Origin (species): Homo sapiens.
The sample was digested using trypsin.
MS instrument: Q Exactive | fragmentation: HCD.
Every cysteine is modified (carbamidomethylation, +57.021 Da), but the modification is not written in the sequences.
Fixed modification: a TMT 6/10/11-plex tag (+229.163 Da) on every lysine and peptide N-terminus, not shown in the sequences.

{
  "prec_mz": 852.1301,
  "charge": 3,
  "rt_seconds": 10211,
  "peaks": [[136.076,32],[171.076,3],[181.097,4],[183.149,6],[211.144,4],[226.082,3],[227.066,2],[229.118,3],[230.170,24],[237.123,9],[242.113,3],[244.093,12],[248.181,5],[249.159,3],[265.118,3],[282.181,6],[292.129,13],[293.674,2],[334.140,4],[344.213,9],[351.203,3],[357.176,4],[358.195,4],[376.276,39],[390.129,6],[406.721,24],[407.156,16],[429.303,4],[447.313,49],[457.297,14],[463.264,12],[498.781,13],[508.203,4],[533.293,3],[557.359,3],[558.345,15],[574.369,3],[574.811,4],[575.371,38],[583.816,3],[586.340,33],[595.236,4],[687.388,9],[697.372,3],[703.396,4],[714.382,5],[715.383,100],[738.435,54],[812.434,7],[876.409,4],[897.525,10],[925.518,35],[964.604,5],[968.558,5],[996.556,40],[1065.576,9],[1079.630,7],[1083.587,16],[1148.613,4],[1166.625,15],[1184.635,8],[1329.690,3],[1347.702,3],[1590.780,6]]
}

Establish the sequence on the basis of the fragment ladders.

The precursor has m/z 852.1301 and charge 3+, which gives a neutral mass of 2553.368 Da.

Series: y; read from: C-terminus; start: water plus a proton (19.018):
y1 376.276: +357.258 = K(+229.16)
y2 447.313: +71.037 = A
y3 575.371: +128.058 = Q
y4 738.435: +163.064 = Y
y6 964.604: +226.169 = tentatively L/I + L/I
y7 1079.630: +115.026 = D
Delta mass, final y ion to intact peptide (MH+): 1474.75 = a gap of unknown composition

Reading the b ions from the N-terminus, with a proton (1.007) as the start:
b1 344.213: +343.206 = N with the terminal +229.16
b2 457.297: +113.084 = L/I
b3 586.340: +129.043 = E
b4 715.383: +129.043 = E
b5 812.434: +97.051 = P
b6 925.518: +113.084 = L/I
b7 996.556: +71.038 = A
b8 1083.587: +87.031 = S
b9 1184.635: +101.048 = T
b10 1347.702: +163.067 = Y
b12 1590.780: +243.078 = possibly D + Q, or E + N (order not shown)

Joining the ladders at b 1347.702 and y 1079.630: 128.05 = Q

Together the steps give NLEEPLASTYQD(226.169 Da)YQAK, with each open stretch written as its mass. Read L as L or I.

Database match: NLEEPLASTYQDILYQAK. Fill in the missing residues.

226.169: IL, 226.168 by calculation
Its calculated mass is 2553.373 Da, and the precursor gives 2553.368.

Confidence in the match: 99%
Peaks accounted for: 136.076 immonium Y, 183.149 internal-PL-CO, 211.144 internal-PL, 229.118 internal-DI, 230.170 whole tag, 237.123 internal-TY-CO, 244.093 internal-QD, 265.118 internal-TY, 282.181 internal-PLA, 292.129 internal-YQ, 344.213 b1, 357.176 internal-QDI, 376.276 y1, 407.156 internal-YQD, 429.303 a2, 447.313 y2, 457.297 b2, 508.203 internal-TYQD, 557.359 y3-H2O, 558.345 a3, 575.371 y3, 586.340 b3, 687.388 a4, 697.372 b4-H2O, 715.383 b4, 738.435 y4, 812.434 b5, 897.525 a6, 925.518 b6, 964.604 y6, 968.558 a7, 996.556 b7, 1065.576 b8-H2O, 1079.630 y7, 1083.587 b8, 1166.625 b9-H2O, 1184.635 b9, 1329.690 b10-H2O, 1347.702 b10, 1590.780 b12